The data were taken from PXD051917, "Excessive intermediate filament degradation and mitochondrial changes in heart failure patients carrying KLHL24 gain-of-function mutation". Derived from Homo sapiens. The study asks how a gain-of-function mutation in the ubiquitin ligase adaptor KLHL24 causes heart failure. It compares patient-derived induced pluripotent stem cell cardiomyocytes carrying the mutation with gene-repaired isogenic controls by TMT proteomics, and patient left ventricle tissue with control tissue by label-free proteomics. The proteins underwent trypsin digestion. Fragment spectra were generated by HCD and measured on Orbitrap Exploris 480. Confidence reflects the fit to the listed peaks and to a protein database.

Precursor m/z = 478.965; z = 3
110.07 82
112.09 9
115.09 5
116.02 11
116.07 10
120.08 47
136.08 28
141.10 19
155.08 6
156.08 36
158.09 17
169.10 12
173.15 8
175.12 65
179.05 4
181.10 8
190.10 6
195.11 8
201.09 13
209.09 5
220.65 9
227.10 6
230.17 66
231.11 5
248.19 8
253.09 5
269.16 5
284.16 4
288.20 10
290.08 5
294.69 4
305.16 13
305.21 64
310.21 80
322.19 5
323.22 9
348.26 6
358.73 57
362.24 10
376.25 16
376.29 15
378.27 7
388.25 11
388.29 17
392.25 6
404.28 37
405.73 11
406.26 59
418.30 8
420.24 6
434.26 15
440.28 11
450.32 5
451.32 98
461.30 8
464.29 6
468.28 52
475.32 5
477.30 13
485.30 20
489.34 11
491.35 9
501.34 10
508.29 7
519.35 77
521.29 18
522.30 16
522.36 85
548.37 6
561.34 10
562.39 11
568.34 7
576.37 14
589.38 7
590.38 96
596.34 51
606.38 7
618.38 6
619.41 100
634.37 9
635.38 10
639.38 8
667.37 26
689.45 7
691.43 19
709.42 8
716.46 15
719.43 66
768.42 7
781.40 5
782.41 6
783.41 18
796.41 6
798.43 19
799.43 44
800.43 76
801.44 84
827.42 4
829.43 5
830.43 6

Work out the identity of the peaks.
y(1) 451.32, y(2) 522.36, y(3) 619.41, y(3)++ 310.21, y(4) 716.46, y(4)++ 358.73, b(1) 406.26, b(2) 519.35, b(3) 590.38, b(4) 719.43, b(2)-H2O 501.34, a(1) 378.27, a(2) 491.35, a(3) 562.39, a(4) 691.43, intact tag 305.21

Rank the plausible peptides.
(tmtpro)-TLAEPPAK(tmtpro)
Confidence: 99%

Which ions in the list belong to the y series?
y1, y2, y3 and y4.